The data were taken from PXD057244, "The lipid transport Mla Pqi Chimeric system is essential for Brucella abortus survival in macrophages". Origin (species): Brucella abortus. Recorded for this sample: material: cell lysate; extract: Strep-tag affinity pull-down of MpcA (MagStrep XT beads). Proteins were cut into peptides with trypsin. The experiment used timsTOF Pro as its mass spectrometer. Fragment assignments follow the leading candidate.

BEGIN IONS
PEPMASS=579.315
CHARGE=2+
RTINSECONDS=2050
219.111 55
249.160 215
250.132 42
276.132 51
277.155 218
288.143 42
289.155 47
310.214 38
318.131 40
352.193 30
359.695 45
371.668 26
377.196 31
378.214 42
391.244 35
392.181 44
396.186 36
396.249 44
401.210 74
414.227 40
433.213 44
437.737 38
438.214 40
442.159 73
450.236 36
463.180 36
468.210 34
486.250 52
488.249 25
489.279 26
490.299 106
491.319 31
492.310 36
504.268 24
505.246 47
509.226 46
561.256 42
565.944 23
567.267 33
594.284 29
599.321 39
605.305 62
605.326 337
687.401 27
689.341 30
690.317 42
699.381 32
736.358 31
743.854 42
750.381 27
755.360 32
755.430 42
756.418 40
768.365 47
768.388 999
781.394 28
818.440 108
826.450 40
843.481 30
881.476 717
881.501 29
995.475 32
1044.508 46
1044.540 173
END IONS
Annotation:
490.299,y4
605.326,y5 +D
768.388,y6 +Y
881.476,y7 +I
1044.540,y8 +Y
277.155,b2 +IY
750.381,y6-H2O
249.160,a2
318.131,int. DTT
392.181,int. IYD
Possible peptides: {"IYIYDTTLR": "99%"}
Modified residues: none; Share of listed intensity explained: 57%; Backbone bonds with an ion: 5 of 8; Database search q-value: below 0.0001; Protein match: Citramalate synthase (BruAb1_0698, Q57E61)